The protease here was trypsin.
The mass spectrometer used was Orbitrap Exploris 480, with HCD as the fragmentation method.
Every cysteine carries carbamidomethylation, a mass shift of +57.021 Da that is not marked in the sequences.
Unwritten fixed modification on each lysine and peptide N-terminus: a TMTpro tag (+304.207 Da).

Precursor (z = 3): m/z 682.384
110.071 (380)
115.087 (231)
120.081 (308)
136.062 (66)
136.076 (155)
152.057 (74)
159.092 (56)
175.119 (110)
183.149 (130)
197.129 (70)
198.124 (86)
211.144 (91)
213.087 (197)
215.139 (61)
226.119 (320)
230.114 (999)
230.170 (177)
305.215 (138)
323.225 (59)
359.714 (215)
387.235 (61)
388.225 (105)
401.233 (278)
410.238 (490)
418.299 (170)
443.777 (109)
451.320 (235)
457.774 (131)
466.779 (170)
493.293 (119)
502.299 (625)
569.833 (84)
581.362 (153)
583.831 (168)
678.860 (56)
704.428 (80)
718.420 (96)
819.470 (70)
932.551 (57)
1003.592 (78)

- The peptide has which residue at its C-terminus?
  Asparagine [N].

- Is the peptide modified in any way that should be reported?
  No, there is none to report.

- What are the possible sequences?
  1. IYHTIAYLTPLPQPN (confident, 99%)

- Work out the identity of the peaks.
  230.114 is y(2), 418.299 is b(1), 581.362 is b(2), 718.420 is b(3), 359.714 is b(3)++, 819.470 is b(4), 410.238 is b(4)++, 932.551 is b(5), 466.779 is b(5)++, 1003.592 is b(6), 502.299 is b(6)++, 583.831 is b(7)++, 213.087 is y(2)-NH3, 401.233 is b(4)-H2O++, 457.774 is b(5)-H2O++, 493.293 is b(6)-H2O++, 183.149 is internal-PL-CO, 197.129 is internal-TI-H2O, 198.124 is internal-PQ-CO, 211.144 is internal-PL, 215.139 is internal-TI, 226.119 is internal-PQ, 110.071 is immonium H, 136.076 is immonium Y, 305.215 is whole tag

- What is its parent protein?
  Microsomal glutathione S-transferase 1 (MGST1, P10620), residues 115 to 129.

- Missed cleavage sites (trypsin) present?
  No.

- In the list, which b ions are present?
  b1, b2, b3, b4, b5, b6 and b7.

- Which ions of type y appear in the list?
  y2.